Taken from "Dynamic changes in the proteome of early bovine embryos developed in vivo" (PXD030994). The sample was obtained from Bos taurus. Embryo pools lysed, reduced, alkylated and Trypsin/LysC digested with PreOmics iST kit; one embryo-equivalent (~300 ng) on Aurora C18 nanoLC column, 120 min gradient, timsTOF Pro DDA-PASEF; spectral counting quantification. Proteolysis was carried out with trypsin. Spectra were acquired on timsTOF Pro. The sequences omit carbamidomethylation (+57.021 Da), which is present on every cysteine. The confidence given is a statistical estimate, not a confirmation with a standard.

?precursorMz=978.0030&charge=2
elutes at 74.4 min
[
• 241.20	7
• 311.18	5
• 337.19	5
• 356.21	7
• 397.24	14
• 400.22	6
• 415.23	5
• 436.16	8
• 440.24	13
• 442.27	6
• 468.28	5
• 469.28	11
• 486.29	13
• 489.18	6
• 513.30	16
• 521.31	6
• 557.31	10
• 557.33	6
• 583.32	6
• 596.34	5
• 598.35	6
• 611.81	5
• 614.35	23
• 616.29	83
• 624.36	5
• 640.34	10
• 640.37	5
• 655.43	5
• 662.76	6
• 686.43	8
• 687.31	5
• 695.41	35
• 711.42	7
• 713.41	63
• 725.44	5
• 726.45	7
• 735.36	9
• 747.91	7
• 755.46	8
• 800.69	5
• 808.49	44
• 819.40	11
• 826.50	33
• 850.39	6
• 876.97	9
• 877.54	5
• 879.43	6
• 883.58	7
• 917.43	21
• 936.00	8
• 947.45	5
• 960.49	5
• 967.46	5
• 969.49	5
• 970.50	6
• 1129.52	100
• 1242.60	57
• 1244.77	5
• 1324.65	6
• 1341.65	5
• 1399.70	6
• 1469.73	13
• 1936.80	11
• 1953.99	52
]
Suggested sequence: TVLTAAGVLPDGPFPQDEK (fairly high, 90%)
Modifications: none; Formula: C88H139N21O29; Calculated monoisotopic mass: 1954.0048 Da; Mass error: -6.8 ppm; Explained intensity: 60%; Bonds covered: 7 of 18; Protein match: Coiled-coil domain containing 134 (CCDC134, E1BFW1); Organism: Bos taurus; Precursor neutral mass: 1953.991 Da; Order taken from the database: T1-A5, P10-D11, G12-F14, P15-K19
Fragment ions: 397.24 = b4-18 | 468.28 = b5-18 | 486.29 = b5 | 557.33 = b6 | 596.34 = b7-18 | 614.35 = b7 | 616.29 = y5 | 695.41 = b8-18 | 713.41 = b8 | 735.36 = y14(2+) | 808.49 = b9-18 | 826.50 = b9 | 917.43 = y8 | 969.49 = parent-17(2+) | 1129.52 = y10 | 1242.60 = y11 | 1324.65 = y12-17 | 1341.65 = y12 | 1469.73 = y14